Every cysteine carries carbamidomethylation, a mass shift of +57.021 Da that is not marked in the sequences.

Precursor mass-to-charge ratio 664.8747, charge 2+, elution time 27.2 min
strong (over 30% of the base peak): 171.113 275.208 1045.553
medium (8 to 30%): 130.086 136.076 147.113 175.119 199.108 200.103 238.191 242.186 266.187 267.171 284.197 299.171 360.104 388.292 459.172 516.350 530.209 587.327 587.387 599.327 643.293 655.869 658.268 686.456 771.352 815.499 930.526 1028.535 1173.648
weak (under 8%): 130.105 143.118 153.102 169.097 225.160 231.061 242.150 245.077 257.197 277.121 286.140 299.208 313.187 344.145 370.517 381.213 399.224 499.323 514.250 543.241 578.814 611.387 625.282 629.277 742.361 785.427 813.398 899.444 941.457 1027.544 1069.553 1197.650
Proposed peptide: [Acetyl]-LKDDEVAQLKK, 0.99
Chemical formula: C58H101N15O20 | Share of listed intensity explained: 78% | Cleavages seen: 10 of 10 | Protein match: L-lactate dehydrogenase B chain (LDHB, P07195) | Location: 309-319 | Protein's organism: Homo sapiens | Order taken from the database: none
Marked peaks: 147.11 y1; 275.21 y2; 388.29 y3; 516.35 y4; 587.39 y5; 686.46 y6; 815.50 y7; 930.53 y8; 1045.55 y9; 1173.65 y10; 587.33 y10++; 284.20 b2; 399.22 b3; 514.25 b4; 643.29 b5; 742.36 b6; 813.40 b7; 941.46 b8; 130.09 y1-NH3; 257.20 y2-H2O; 499.32 y4-NH3; 1027.54 y9-H2O; 1028.54 y9-NH3; 578.81 y10-NH3++; 266.19 b2-H2O; 267.17 b2-NH3; 381.21 b3-H2O; 625.28 b5-H2O; 655.87 precursor-H2O++; 143.12 internal VA-CO; 171.11 internal VA; 200.10 internal AQ; 231.06 internal DD; 242.15 internal QL; 242.19 internal LK; 245.08 internal DE; 299.17 internal VAQ; 313.19 internal AQL; 344.15 internal DEV; 360.10 internal DDE; 459.17 internal DDEV

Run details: Species sampled: Homo sapiens. Sample details: clinical group: histologically normal; time: fetal; material: heart; extract: SDS-PAGE gel protein fractionation; method: gel fractionation, LTQ Orbitrap Velos; fraction: 18. Digestion enzyme: trypsin. Which fragmentation method? HCD.